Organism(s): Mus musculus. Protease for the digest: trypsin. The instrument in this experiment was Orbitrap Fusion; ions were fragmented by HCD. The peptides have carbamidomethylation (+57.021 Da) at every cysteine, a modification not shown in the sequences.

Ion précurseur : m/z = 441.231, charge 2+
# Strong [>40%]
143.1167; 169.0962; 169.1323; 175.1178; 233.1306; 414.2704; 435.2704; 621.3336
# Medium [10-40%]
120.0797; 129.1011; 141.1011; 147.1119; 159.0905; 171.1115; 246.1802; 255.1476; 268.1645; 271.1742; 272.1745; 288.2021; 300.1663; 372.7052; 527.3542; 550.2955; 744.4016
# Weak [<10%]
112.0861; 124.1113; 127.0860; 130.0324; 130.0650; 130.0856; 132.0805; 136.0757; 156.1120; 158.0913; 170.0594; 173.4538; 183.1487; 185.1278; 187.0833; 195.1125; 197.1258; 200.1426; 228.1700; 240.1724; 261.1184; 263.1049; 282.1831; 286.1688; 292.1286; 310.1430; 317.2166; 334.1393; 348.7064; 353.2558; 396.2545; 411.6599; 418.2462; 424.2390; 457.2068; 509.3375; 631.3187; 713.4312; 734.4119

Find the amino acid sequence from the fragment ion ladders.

The precursor m/z of 441.231 at charge 2+ translates to a neutral mass of 880.447 Da.

y series from the C-terminal end, starting value H2O + H+ (19.018):
y1 175.1178: +156.1000 = R
y2 288.2021: +113.0843 = L/I
y3 435.2704: +147.0683 = F
y4 550.2955: +115.0251 = D
y5 621.3336: +71.0381 = A
y6 734.4119: +113.0783 = L/I
From the last y ion to the whole peptide (MH+): 147.04 = M(+15.99)

The peptide assignment is M[+15.9949]LADFLR, for which the calculated mass is 880.448 Da. The ladders do not distinguish L from I.

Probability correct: 99%
Peak annotations:
| m/z | ion |
|---|---|
| 175.1178 | y1+ |
| 288.2021 | y2+ |
| 435.2704 | y3+ |
| 550.2955 | y4+ |
| 621.3336 | y5+ |
| 734.4119 | y6+ |
| 158.0913 | y1-NH3+ |
| 271.1742 | y2-NH3+ |
| 418.2462 | y3-NH3+ |
| 197.1258 | b2-CH4SO+ |
| 268.1645 | b3-CH4SO+ |
| 233.1306 | a2+ |
| 334.1393 | ADF internal |
| 112.0861 | imm(R-NH3) |
| 120.0797 | imm(F) |